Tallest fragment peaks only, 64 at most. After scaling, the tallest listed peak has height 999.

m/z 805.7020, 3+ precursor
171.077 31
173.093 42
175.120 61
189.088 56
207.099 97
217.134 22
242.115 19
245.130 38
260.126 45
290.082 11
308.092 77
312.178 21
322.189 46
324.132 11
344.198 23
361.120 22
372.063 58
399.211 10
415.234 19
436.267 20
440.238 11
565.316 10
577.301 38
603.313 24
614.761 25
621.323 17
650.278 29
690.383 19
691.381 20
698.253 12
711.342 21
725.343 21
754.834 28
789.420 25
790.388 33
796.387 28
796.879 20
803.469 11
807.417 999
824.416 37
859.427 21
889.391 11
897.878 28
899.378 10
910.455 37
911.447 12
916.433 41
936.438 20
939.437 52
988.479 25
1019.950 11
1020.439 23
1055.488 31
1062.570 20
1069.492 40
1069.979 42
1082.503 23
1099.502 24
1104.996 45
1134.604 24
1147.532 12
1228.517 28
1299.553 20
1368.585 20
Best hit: IKGHEC(cam)VDC(cam)EAQETHPFVATS (very strong)
Modifications: carbamidomethylation on C6 and carbamidomethylation on C9
Share of listed intensity explained: 27%
Specificity: one end was not made by the enzyme
Order taken from the database: I1-H4, C9-E10, T14-H15, P16-F17, T20-S21
Explained peaks: y(2) at 207.099, y(6) at 621.323, y(8) at 859.427, y(9) at 988.479, b(4) at 436.267, b(5) at 565.316, b(6) at 725.343, b(7) at 824.416, b(8) at 939.437, b(10) at 1228.517, b(10)^2+ at 614.761, b(11) at 1299.553, b(11)^2+ at 650.278, b(15)^2+ at 897.878, b(17)^2+ at 1019.950, b(18)^2+ at 1069.492, b(19)^2+ at 1104.996, y(2)-H2O at 189.088, y(3)-H2O at 260.126, y(6)-H2O at 603.313, y(10)-NH3 at 1099.502, a(8) at 911.447, internal GHE at 324.132, internal PFV at 344.198, internal C(cam)EA at 361.120, internal PFVA at 415.234

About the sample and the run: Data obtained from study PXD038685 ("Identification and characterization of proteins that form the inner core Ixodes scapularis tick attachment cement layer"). Species in the dataset: Ixodes scapularis and Oryctolagus cuniculus. Sample conditions: extract: urea protein extract, trypsin digest. Protein cleavage by trypsin. The mass spectrometer used for acquisition was Q Exactive HF.